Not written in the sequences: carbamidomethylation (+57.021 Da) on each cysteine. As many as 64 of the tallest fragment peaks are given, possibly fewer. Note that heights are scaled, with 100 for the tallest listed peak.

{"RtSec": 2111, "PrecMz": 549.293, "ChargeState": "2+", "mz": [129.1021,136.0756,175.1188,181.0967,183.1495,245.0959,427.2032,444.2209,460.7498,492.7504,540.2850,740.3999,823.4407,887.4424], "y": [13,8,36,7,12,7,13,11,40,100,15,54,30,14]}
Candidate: LPM[Oxidation]SLLHDR - confident, 99%
Modified residues: oxidation on M3
Molecular formula: C47H80N14O14S
Bonds covered: 6 of 8
Organism: Homo sapiens
Precursor neutral mass: 1096.571 Da
Order not fixed by the main ion series: S4-L5, H7-D8
Peak identities: 492.75 -> y8^2, 740.40 -> y6, 460.75 -> y8-CH4SO^2, 175.12 -> y1, 823.44 -> y7-CH4SO, 540.29 -> y4, 887.44 -> y7, 427.20 -> y3, 183.15 -> a2, 444.22 -> y7^2, 245.10 -> internal PM[Oxidation]

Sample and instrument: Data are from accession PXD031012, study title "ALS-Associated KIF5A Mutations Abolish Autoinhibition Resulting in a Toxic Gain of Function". The origin of the sample is Homo sapiens. Recorded for this sample: strain: SK-N-AS; material: cell lysate; genotype: V5-KIF5A wild type; treatment: anti-V5 immunoprecipitation; time: 24 h after transfection; extract: V5 immunoprecipitate eluate; method: nanoLC C18, positive mode, DDA, Q Exactive. Proteolytic enzyme: trypsin.